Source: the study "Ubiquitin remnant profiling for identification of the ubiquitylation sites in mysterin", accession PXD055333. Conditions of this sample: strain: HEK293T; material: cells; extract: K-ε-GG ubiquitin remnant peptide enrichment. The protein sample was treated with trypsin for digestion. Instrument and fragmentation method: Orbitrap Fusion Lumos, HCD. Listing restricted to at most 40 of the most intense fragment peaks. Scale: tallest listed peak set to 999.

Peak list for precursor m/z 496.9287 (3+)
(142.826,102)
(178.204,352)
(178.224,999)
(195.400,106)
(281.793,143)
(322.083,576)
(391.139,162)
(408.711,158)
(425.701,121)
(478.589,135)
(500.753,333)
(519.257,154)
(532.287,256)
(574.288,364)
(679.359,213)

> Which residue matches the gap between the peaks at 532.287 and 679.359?
The gap comes to 147.072. The residue that fits is phenylalanine (F), residue mass 147.068.

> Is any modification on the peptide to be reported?
Yes. Reportable: a diglycine remnant of ubiquitin on K1.

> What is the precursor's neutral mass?
1487.764 Da, obtained as 3 × (m/z − 1.00728).

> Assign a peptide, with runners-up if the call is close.
K(gg)VFPSHFTQQR
Confidence: 99%

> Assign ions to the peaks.
408.711 is y6++, 500.753 is y8++, 532.287 is y4, 574.288 is y9++, 679.359 is y5

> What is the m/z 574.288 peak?
What appears at m/z 574.288 is y9++, namely the last 9 residues (FPSHFTQQR), charge 2+.

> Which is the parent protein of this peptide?
E3 ubiquitin-protein ligase HUWE1 (HUWE1, Q7Z6Z7), residues 3345 to 3355.

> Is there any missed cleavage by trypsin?
Count: 0.